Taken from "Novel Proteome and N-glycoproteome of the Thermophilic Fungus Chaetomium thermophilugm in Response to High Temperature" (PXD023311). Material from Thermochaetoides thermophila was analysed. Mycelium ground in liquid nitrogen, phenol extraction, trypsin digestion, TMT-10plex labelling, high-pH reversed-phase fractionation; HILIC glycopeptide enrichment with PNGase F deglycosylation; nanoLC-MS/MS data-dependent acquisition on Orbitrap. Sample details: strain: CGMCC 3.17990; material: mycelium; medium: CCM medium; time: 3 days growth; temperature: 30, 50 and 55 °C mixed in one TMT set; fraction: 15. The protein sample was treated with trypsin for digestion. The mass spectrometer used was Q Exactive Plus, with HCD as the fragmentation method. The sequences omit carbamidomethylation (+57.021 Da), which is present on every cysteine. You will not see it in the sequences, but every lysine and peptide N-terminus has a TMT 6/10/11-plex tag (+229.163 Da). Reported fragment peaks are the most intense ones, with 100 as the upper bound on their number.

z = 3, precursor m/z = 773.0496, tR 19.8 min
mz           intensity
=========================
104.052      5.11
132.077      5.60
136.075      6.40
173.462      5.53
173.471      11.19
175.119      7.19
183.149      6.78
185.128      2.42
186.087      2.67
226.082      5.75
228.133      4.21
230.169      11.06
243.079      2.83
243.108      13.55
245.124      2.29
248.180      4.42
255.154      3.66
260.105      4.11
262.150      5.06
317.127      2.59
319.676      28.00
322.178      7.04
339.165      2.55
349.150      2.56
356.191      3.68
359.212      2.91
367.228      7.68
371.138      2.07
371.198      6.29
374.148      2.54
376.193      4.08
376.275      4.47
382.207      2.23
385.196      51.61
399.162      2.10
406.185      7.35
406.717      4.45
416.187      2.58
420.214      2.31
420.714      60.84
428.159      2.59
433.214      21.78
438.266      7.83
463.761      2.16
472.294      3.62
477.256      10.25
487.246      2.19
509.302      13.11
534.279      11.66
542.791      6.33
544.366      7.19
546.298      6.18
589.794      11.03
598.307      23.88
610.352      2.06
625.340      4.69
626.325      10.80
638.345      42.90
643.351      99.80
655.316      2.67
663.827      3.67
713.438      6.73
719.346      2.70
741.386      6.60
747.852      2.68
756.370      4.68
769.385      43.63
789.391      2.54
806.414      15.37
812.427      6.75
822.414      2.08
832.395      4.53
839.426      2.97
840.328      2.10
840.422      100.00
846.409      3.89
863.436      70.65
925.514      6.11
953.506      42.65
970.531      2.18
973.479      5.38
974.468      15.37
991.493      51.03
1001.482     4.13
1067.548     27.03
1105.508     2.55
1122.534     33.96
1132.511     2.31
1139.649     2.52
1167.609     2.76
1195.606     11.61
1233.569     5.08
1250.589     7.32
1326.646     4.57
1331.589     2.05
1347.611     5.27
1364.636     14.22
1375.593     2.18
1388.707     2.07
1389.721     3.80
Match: HAAEMAINQMQGYPIGNSR
ID confidence: very high
Could also be: n/a
Formula: C95[13C]4H158N29[15N]O30S2 | Calculated mass: 2316.1306 Da | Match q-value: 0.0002 | Protein match: RRM domain-containing protein (CTHT_0055850, G0SC42) | Taxon: Chaetomium thermophilum | Precursor neutral mass: 2316.127 Da
Peak annotations:
m/z 104.052: imm M
m/z 136.075: imm Y
m/z 175.119: y1
m/z 185.128: int(AI)
m/z 186.087: int(QG)
m/z 228.133: int(IN)
m/z 230.169: tag ion
m/z 243.108: int(NQ)
m/z 245.124: y2-NH3
m/z 255.154: b3++
m/z 260.105: int(QM)
m/z 262.150: y2
m/z 317.127: int(MQG)
m/z 319.676: b4++
m/z 322.178: y6++
m/z 349.150: int(QGY)
m/z 356.191: int(INQ)
m/z 367.228: b1
m/z 374.148: int(NQM)
m/z 376.193: y3
m/z 382.207: int(PIGN)
m/z 385.196: b5++
m/z 416.187: y4-NH3
m/z 420.714: b6++
m/z 433.214: y4
m/z 438.266: b2
m/z 477.256: b7++
m/z 487.246: y9-H2O++
m/z 509.302: b3
m/z 534.279: b8++
m/z 546.298: y5
m/z 589.794: b9-NH3++
m/z 598.307: b9++
m/z 610.352: a4
m/z 625.340: y6-H2O
m/z 626.325: y6-NH3
m/z 638.345: b4
m/z 643.351: y6
m/z 655.316: b10-NH3++
m/z 663.827: b10++
m/z 719.346: b11-NH3++
m/z 741.386: a5
m/z 747.852: b12-NH3++
m/z 756.370: b12++
m/z 769.385: b5
m/z 789.391: y7-NH3
m/z 806.414: y7
m/z 812.427: a6
m/z 822.414: b6-H2O
m/z 840.422: b6
m/z 846.409: y8-NH3
m/z 863.436: y8
m/z 925.514: a7
m/z 953.506: b7
m/z 973.479: y9-H2O
m/z 974.468: y9-NH3
m/z 991.493: y9
m/z 1067.548: b8
m/z 1105.508: y10-NH3
m/z 1122.534: y10
m/z 1167.609: a9
m/z 1195.606: b9
m/z 1233.569: y11-NH3
m/z 1250.589: y11
m/z 1326.646: b10
m/z 1347.611: y12-NH3
m/z 1364.636: y12